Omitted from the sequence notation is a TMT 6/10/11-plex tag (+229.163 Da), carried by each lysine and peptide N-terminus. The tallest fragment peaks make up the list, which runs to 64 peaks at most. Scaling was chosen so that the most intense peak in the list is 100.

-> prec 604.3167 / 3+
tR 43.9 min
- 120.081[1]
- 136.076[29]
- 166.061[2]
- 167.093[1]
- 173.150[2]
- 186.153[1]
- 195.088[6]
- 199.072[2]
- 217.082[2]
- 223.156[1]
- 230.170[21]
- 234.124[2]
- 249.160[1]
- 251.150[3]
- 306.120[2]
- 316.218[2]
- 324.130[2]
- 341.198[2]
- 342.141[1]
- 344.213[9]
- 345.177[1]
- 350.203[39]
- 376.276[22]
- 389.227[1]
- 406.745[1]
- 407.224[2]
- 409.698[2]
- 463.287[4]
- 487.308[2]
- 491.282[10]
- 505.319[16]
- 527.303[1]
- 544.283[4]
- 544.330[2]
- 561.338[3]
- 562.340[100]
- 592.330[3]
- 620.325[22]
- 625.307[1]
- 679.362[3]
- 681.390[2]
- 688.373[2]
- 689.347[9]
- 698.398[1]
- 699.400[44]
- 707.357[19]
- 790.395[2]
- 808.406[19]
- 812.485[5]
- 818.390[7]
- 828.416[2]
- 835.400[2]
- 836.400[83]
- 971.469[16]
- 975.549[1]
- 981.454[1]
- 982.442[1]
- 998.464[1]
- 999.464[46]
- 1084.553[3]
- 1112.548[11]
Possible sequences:
#1 NFESEYIHGEK (99%)
Elemental formula: C76[13C]8H125N17[15N]2O25
Calculated monoisotopic mass: 1809.9303 Da
Mass error: -1.1 ppm
Bond coverage: 10 of 10
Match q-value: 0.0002
Source protein: Protein Obscurin (Obsc, A8DYP0)
Organism: Drosophila melanogaster
Neutral mass: 1809.928 Da
Fragment ions:
y1 376.276
y2 505.319
y3 562.340
y4 699.400
y4++ 350.203
y5 812.485
y5++ 406.745
y6 975.549
b1 344.213
b2 491.282
b3 620.325
b4 707.357
b5 836.400
b6 999.464
b7 1112.548
b8++ 625.307
y2-H2O 487.308
y3-H2O 544.330
y4-H2O 681.390
y4-H2O++ 341.198
y7-NH3++ 544.283
b4-H2O 689.347
b5-H2O 818.390
b6-H2O 981.454
b6-NH3 982.442
a1 316.218
a2 463.287
a3 592.330
a4 679.362
a5 808.406
a6 971.469
a7 1084.553
HG-CO internal 167.093
HG internal 195.088
ES-H2O internal 199.072
ES internal 217.082
IH-CO internal 223.156
IH internal 251.150
HGE-H2O internal 306.120
HGE internal 324.130
imm. F 120.081
imm. Y 136.076
cleaved tag 230.170

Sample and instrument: The sample comes from Drosophila melanogaster. The sample: run type: fraction series; strain: w1118; material: thorax (skeletal muscle), male; mixed conditions: age 1 week and 8 weeks; fraction: 9. Protease: trypsin. The instrument in this experiment was Orbitrap Fusion; ions were fragmented by HCD.